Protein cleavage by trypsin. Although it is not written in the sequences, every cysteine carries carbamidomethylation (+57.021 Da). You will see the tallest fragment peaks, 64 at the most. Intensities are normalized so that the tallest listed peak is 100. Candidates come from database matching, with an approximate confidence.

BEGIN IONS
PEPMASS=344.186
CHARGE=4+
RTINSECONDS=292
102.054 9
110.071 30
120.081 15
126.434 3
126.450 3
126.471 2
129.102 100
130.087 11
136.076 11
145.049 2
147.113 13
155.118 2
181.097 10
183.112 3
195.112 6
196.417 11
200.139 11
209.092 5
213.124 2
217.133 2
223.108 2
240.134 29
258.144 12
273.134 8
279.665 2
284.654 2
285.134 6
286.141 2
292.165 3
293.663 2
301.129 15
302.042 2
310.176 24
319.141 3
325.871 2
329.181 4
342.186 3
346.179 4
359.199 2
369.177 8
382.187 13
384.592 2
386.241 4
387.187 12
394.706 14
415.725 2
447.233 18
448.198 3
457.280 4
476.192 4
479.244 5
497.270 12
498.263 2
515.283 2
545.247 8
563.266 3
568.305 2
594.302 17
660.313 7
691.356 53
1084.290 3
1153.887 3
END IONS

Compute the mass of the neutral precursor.
Take the m/z, subtract 1.00728, multiply what remains by 4, and you get 1372.715 Da.

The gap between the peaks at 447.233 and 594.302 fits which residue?
Observed difference: 147.069. Matching residue: phenylalanine (F). Residue mass: 147.068.

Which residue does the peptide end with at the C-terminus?
K = lysine.

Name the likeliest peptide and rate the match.
AKEKEPPFHYK
Match confidence: firm

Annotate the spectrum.
| m/z | ion |
|---|---|
| 102.054 | Imm-E |
| 110.071 | Imm-H |
| 120.081 | Imm-F |
| 129.102 | y1-18 |
| 130.087 | y1-17 |
| 136.076 | Imm-Y |
| 147.113 | y1 |
| 183.112 | b2-17 |
| 195.112 | internal-PP |
| 200.139 | b2 |
| 240.134 | internal-KE-18 |
| 258.144 | internal-KE |
| 273.134 | internal-HY-28 |
| 284.654 | b5-18^2 |
| 285.134 | internal-FH |
| 292.165 | y2-18 |
| 293.663 | b5^2 |
| 301.129 | internal-HY |
| 310.176 | y2 |
| 329.181 | b3 |
| 342.186 | b6^2 |
| 346.179 | y5^2 |
| 369.177 | internal-EKE-18 |
| 382.187 | internal-PFH |
| 386.241 | internal-KEK |
| 387.187 | internal-EKE |
| 394.706 | y6^2 |
| 447.233 | y3 |
| 448.198 | internal-FHY |
| 457.280 | b4 |
| 515.283 | internal-KEKE |
| 545.247 | internal-PFHY |
| 568.305 | b5-18 |
| 594.302 | y4 |
| 691.356 | y5 |

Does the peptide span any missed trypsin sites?
Yes, 2: after K2 and K4.